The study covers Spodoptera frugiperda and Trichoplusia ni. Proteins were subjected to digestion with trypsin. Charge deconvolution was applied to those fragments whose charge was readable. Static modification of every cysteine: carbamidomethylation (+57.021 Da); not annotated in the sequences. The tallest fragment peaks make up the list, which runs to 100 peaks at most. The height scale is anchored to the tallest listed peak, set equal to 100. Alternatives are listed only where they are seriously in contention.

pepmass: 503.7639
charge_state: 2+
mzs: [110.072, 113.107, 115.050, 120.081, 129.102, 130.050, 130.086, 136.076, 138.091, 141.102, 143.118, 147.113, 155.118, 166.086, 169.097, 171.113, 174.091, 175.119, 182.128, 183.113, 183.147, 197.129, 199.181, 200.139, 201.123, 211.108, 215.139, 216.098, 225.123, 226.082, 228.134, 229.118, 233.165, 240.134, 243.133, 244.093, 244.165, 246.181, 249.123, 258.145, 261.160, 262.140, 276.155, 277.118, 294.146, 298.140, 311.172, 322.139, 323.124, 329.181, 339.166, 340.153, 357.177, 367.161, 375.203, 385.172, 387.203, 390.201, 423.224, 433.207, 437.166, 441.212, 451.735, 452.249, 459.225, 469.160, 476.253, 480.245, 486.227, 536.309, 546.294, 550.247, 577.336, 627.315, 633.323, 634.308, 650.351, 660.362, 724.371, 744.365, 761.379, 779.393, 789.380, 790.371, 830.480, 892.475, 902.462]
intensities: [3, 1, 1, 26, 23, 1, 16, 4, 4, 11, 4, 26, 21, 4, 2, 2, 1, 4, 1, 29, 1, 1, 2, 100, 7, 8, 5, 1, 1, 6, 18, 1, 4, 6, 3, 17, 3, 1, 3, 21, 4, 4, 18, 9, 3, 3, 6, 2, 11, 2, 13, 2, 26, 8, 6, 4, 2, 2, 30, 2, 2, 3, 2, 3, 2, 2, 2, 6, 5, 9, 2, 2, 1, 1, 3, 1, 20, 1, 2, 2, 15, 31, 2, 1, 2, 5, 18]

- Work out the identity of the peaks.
  200.139 a2, 779.393 y6, 423.224 y3, 357.177 b3, 147.113 y1, 120.081 F immonium, 129.102 y1-H2O, 258.145 y2-H2O, 650.351 y5, 276.155 y2, 228.134 b2, 244.093 int. EN, 130.086 y1-NH3, 761.379 y6-H2O, 339.166 b3-H2O, 536.309 y4, 277.118 int. FE, 211.108 b2-NH3, 226.082 int. EN-H2O, 375.203 int. NLF, 215.139 int. LE-CO, 892.475 y7, 233.165 int. LF-CO, 261.160 int. LF, 249.123 int. FE-CO, 633.323 y5-NH3, 243.133 int. LE, 340.153 b3-NH3, 329.181 a3, 390.201 y6 2+, 225.123 int. LE-H2O, 216.098 int. EN-CO

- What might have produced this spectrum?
  1. NLENLFEK, probability 99%

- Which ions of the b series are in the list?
  b2 and b3.